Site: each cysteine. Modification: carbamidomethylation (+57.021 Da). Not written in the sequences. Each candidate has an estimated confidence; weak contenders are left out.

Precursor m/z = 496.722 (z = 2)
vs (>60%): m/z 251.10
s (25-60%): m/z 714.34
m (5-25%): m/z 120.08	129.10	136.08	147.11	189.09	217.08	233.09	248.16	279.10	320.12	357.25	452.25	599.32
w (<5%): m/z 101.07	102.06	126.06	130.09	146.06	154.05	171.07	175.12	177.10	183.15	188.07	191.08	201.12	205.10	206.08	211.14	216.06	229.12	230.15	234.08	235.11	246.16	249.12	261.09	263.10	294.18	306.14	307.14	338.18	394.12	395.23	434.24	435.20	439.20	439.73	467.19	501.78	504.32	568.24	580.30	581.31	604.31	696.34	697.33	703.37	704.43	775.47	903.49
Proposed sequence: DYDFGFTK
P(correct): 99%
Mods: none | Elemental formula: C47H61N9O15 | Matched intensity: 77% | Backbone bonds with an ion: 6 of 7 | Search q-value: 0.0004 | Precursor neutral mass: 991.429 Da
Labelled peaks: immonium F at 120.08 | y_1-H2O at 129.10 | y_1-NH3 at 130.09 | immonium Y at 136.08 | y_1 at 147.11 | internal-FG-CO at 177.10 | internal-FG at 205.10 | y_2-H2O at 230.15 | internal-DF-CO at 235.11 | y_2 at 248.16 | internal-FT at 249.12 | a_2 at 251.10 | b_2-H2O at 261.09 | internal-DF at 263.10 | b_2 at 279.10 | internal-GFT at 306.14 | internal-DFG at 320.12 | b_3 at 394.12 | y_3 at 395.23 | y_4-H2O at 434.24 | y_4 at 452.25 | internal-DFGF at 467.19 | y_5-H2O at 581.31 | y_5 at 599.32 | y_6-H2O at 696.34 | y_6 at 714.34
Probable co-eluting peptide: SEASIFPLK, 2+, precursor 496.28. Ions: b_2 at 217.08 | y_3 at 357.25 | y_4 at 504.32 | y_6 at 704.43 | y_7 at 775.47

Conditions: The analysed material came from Marchantia polymorpha. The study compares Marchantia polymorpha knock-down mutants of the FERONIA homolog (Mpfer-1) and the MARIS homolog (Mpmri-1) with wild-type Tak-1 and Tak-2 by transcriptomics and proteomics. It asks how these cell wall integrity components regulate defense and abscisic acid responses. The sample: run type: fraction series; material: thallus with rhizoids; pooled conditions: Tak-1, Tak-2, Mpfer-1, Mpmri-1; extract: strong cation exchange fractionation; fraction: SCX fraction 5. Digestion: trypsin. The peptide ions were fragmented by HCD; the mass spectrometer was Q Exactive Plus.